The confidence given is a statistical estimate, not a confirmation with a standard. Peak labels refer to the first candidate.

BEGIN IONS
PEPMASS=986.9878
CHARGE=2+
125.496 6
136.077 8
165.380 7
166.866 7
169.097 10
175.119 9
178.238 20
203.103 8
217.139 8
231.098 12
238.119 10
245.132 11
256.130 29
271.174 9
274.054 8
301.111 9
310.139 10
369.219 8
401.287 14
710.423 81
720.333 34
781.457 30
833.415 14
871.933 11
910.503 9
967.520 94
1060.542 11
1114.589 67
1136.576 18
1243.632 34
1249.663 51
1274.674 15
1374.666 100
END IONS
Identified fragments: y(1) +R (175.119), y(3) +LL (401.287), y(6) +PPD (710.423), y(7) +A (781.457), y(8) +E (910.503), y(9) +G (967.520), y(10) +F (1114.589), y(11) +E (1243.632), y(12) +M (1374.666), b(2) +TE (231.098), y(2)-NH3 (271.174), b(3)-H2O (310.139), a(2) (203.103), int. PA (169.097), int. LM-CO (217.139), int. PAS-H2O (238.119), int. LM (245.132), int. PAS (256.130)
Leading candidate: TEPASLMEFGEAPPDLLR (99%)
Modifications: none | Chemical formula: C87H137N21O29S | Calculated mass: 1971.9612 Da | Explained intensity: 71% | Bond coverage: 10 of 17 | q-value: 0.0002 | Organism: Trichoplusia ni

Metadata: Species in the dataset: Spodoptera frugiperda and Trichoplusia ni. Recorded for this sample: strain: High Five; material: cells; extract: tryptic peptides, high pH reversed-phase prefractionated; method: MaxQuant Andromeda peak list, HCD FTMS. Digestion: trypsin. The software merged each recognised isotope cluster into one peak at charge 1.